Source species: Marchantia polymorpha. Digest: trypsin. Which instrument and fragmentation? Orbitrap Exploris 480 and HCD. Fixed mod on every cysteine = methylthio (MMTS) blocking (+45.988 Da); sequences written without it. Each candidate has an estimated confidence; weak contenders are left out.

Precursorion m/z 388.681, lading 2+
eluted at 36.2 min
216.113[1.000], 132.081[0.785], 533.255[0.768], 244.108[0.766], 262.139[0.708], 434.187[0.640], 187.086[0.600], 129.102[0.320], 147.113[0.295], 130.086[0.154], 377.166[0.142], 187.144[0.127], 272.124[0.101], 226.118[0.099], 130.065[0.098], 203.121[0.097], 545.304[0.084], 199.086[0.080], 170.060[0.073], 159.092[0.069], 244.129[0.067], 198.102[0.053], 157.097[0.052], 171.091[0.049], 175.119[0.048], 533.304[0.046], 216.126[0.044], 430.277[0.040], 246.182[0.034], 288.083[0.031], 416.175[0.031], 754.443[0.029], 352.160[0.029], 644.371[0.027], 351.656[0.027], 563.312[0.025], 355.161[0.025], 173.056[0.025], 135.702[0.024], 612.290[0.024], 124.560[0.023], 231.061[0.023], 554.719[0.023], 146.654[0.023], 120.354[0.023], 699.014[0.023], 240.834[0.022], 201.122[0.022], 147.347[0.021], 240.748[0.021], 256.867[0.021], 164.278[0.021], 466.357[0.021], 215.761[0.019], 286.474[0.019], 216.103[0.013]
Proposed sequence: GWVGDDK, secure, 99%
Modified residues: none; Elemental formula: C34H49N9O12; Termini: one end was not made by the enzyme; Order not fixed by the main ion series: G1-W2
Explained peaks: 129.10 y1-H2O, 130.09 y1-NH3, 147.11 y1, 157.10 internal VG, 159.09 imm. W, 173.06 internal GD, 216.11 a2, 231.06 internal DD, 244.11 b2, 244.13 y2-H2O, 262.14 y2, 272.12 internal VGD, 288.08 internal GDD, 351.66 y6-NH3++, 377.17 y3, 416.18 y4-H2O, 434.19 y4, 533.26 y5